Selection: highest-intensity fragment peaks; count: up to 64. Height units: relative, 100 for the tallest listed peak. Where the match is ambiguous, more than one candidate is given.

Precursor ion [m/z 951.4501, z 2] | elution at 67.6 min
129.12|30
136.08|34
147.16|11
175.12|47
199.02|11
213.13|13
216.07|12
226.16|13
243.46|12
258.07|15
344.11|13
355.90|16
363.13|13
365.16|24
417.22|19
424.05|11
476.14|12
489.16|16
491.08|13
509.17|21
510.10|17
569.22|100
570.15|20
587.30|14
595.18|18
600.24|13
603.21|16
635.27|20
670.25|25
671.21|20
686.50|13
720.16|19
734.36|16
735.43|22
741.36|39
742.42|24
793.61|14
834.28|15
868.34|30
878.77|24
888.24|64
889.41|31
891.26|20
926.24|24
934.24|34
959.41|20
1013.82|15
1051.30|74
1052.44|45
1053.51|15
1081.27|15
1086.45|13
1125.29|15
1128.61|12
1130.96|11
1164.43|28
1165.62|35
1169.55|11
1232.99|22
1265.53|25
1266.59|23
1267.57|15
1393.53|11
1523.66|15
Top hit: YSEEQTLYFATPPAER - firm
Monoisotopic mass: 1900.8843 Da
Bonds covered: 9 of 15
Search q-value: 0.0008
Observed mass: 1900.886 Da
Stretches of unproven order: Y1-E4, P12-E15
Ions assigned: y1 = 175.12; b4-H2O = 491.08; b4 = 509.17; y5 = 569.22; y5 isotope = 570.15; y6 = 670.25; b6-H2O = 720.16; y7 = 741.36; y7 isotope = 742.42; b7-NH3 = 834.28; y8 = 888.24; y8 isotope = 889.41; y9 = 1051.30; y9 isotope = 1052.44; y10 = 1164.43; y11 = 1265.53; y11 isotope = 1266.59; y12 = 1393.53

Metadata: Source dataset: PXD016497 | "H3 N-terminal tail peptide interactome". Sample from Xenopus laevis. The sample: material: egg extract; extract: biotinylated H3.3 N-terminal tail peptide pull-down, streptavidin beads. The digestion used trypsin. The fragmentation method was HCD, and the measurements were made on Orbitrap Fusion. Fragments were measured at unit resolution, so match them within 0.5 m/z.